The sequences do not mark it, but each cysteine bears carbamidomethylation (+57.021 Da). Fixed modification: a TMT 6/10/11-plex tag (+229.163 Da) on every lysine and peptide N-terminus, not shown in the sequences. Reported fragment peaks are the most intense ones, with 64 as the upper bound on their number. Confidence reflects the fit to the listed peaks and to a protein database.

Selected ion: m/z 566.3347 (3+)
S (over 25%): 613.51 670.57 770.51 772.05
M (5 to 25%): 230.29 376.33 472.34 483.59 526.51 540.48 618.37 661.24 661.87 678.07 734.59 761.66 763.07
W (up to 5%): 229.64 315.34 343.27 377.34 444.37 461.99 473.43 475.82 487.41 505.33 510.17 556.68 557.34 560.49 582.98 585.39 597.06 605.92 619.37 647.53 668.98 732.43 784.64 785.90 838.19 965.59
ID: LELFPVELEK and a sodium ion in place of a proton (+21.982 Da), position not fixed by the fragments
Confidence in the match: high, 90%
Competing matches: n/a
Peak labels:
376.33 y1
505.33 y2
618.37 y3
965.59 y6
613.51 y8^2
678.07 y9^2
343.27 b1
472.34 b2
585.39 b3
732.43 b4
540.48 b7^2
597.06 b8^2
668.98 y9-18^2
444.37 a2
377.34 y1 M+1
473.43 b2 M+1
619.37 y3 M+1

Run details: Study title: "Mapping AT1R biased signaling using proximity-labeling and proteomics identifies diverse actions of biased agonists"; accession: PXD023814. Organism of origin: Homo sapiens. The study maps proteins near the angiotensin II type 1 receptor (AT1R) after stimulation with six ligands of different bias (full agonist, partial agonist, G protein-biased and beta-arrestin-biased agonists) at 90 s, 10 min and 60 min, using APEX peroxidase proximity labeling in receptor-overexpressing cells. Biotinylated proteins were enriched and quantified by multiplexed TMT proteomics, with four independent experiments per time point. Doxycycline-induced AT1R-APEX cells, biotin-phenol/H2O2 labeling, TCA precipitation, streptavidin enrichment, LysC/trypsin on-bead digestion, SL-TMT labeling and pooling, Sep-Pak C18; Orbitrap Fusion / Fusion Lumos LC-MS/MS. Cleaved with trypsin. Peptides were fragmented with CID. Expect fragment mass errors of up to 0.5 m/z.